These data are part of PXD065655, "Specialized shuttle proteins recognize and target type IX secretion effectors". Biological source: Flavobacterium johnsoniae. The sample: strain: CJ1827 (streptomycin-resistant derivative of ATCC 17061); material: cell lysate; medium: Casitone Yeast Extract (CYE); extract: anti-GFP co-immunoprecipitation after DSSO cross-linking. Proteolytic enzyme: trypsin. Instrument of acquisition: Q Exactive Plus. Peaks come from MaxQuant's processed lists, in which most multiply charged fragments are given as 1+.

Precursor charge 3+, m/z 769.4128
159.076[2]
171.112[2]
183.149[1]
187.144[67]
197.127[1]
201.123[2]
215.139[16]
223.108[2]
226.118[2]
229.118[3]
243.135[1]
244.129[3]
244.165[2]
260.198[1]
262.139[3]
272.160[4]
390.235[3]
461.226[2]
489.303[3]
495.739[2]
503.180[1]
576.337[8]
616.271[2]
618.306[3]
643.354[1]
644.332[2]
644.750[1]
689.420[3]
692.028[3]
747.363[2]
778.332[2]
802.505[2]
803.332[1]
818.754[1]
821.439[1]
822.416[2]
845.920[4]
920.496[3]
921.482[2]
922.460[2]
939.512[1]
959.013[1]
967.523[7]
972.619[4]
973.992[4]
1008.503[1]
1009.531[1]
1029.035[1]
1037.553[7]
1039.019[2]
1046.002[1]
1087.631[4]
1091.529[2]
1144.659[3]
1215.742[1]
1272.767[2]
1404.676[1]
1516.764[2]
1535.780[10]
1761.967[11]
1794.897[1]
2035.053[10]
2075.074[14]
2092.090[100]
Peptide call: TLGTGDFENVKD(cam)GLLISVKDK
Reliability: 30%
Could also be: TLGTGDFE(cam)NVKDGLLISVKDK, 25%; TLGTGDFENVK(cam)DGLLISVKDK, 10%; TLGTGD(cam)FENVKDGLLISVKDK, 5%; anything else, 30%
Localization is not certain.
Neutral mass: 2305.217 Da
Peak annotations (top candidate): 262.14 (y2); 390.24 (y3); 489.30 (y4); 576.34 (y5); 689.42 (y6); 802.51 (y7); 972.62 (y9); 1144.66 (y10); 1272.77 (y11); 1761.97 (y15); 967.52 (y17(2+)); 2035.05 (y18); 2092.09 (y19); 215.14 (b2); 272.16 (b3); 959.01 (b18(2+)); 244.13 (y2-H2O); 1009.53 (y18-NH3(2+)); 2075.07 (y19-NH3); 1037.55 (y19-H2O(2+)); 197.13 (b2-H2O); 187.14 (a2); 244.17 (a3); 159.08 (int. GT); 171.11 (int. LG); 201.12 (int. IS)